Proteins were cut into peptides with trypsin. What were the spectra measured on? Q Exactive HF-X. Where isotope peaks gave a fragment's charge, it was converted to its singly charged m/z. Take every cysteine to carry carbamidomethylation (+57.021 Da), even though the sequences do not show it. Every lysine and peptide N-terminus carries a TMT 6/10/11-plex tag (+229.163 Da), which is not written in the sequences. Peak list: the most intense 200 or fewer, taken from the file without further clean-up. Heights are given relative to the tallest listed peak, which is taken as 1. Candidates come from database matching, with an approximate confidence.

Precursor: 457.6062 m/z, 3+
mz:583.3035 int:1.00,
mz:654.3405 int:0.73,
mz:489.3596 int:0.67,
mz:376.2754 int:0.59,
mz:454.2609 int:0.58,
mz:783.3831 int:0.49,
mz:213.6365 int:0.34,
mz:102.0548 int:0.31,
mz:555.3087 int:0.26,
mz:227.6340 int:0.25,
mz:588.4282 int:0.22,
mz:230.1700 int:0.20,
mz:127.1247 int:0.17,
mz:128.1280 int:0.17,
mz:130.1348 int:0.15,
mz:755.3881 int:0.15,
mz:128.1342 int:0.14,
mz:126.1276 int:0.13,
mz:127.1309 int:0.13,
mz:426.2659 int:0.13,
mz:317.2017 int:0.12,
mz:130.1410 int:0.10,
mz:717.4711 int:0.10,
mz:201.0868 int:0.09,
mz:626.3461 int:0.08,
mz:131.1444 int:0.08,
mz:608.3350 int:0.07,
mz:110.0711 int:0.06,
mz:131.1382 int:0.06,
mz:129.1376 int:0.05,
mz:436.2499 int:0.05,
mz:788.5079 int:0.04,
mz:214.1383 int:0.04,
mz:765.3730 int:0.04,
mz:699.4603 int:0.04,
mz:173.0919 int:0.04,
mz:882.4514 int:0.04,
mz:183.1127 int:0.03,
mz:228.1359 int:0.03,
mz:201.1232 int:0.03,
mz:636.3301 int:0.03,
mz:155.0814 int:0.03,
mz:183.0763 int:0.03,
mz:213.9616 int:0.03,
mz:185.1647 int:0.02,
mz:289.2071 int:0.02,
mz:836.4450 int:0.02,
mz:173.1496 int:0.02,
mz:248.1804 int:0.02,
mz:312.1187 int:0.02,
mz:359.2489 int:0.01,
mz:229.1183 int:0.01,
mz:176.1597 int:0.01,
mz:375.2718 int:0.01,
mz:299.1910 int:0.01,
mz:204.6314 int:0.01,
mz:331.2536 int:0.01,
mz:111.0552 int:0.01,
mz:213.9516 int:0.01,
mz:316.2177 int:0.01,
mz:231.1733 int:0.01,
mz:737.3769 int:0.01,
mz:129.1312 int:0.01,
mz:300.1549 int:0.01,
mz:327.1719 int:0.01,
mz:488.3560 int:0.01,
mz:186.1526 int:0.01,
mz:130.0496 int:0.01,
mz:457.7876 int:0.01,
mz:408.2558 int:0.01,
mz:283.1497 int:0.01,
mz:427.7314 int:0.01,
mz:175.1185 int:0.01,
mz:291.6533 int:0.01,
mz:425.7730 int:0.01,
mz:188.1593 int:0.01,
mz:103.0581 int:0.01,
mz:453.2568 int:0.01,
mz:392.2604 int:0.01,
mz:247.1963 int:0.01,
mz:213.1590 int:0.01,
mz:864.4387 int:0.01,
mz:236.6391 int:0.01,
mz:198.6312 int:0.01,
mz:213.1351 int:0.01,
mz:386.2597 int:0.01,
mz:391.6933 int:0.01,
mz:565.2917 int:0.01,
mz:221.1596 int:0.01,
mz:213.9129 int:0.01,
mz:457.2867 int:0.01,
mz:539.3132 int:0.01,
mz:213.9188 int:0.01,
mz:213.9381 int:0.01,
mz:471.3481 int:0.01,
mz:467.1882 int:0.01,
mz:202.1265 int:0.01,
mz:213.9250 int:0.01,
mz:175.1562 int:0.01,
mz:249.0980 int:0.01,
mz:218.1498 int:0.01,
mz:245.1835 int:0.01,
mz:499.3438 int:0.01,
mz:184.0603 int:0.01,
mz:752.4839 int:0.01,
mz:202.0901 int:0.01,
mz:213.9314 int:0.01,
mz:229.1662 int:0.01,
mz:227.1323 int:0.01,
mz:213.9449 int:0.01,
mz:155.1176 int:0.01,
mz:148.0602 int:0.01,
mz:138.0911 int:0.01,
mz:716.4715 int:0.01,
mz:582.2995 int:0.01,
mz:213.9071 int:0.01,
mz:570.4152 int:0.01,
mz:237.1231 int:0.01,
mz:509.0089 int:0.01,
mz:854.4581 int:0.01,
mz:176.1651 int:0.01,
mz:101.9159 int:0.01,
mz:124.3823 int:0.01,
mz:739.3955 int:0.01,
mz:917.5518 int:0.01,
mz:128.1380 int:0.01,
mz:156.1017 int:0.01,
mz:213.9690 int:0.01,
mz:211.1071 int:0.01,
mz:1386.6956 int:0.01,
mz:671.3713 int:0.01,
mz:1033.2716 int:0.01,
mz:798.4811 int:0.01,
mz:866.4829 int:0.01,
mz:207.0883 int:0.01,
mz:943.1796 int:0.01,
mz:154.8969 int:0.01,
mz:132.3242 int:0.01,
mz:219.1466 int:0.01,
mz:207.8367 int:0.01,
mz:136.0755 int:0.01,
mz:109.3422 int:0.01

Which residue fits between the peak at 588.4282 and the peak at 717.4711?
Spacing 129.0429 -> glutamate (E), residue mass 129.0426.

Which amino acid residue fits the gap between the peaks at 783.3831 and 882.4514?
The observed gap, 99.0683, agrees with the residue mass of valine (V), 99.0684.

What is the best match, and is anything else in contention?
* SHEAEVLK | 99%

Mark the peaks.
Imm-E at 102.05 | Imm-E iso1 at 103.06 | Imm-H at 110.07 | reporter at 126.13 | reporter at 127.12 | reporter at 127.13 | reporter at 128.13 | reporter at 128.13 | reporter at 128.14 | reporter at 129.13 | reporter at 129.14 | reporter at 130.13 | reporter at 130.14 | reporter at 131.14 | reporter at 131.14 | internal EA-CO at 173.09 | internal EA-H2O at 183.08 | internal VL-CO at 185.16 | internal EA at 201.09 | internal EV-CO at 201.12 | internal EA iso1 at 202.09 | internal EV-CO iso1 at 202.13 | internal EV-H2O at 211.11 | internal VL at 213.16 | b2++ at 227.63 | b2++ iso1 at 228.14 | internal EV at 229.12 | whole tag at 230.17 | whole tag iso1 at 231.17 | y2++ at 245.18 | b3-H2O++ at 283.15 | a1 at 289.21 | internal AEV at 300.15 | b1 at 317.20 | y1-NH3 at 359.25 | y1 at 376.28 | a2 at 426.27 | b2-H2O at 436.25 | b2 at 454.26 | internal HEAE at 467.19 | y2-H2O at 471.35 | y2 at 489.36 | a3 at 555.31 | b3-H2O at 565.29 | y3-H2O at 570.42 | b3 at 583.30 | y3 at 588.43 | a4 at 626.35 | b4-H2O at 636.33 | b4 at 654.34 | y4-H2O at 699.46 | y4 at 717.47 | a5 at 755.39 | b5-H2O at 765.37 | b5 at 783.38 | y5 at 788.51 | a6 at 854.46 | b6-H2O at 864.44 | b6 at 882.45 | y6 at 917.55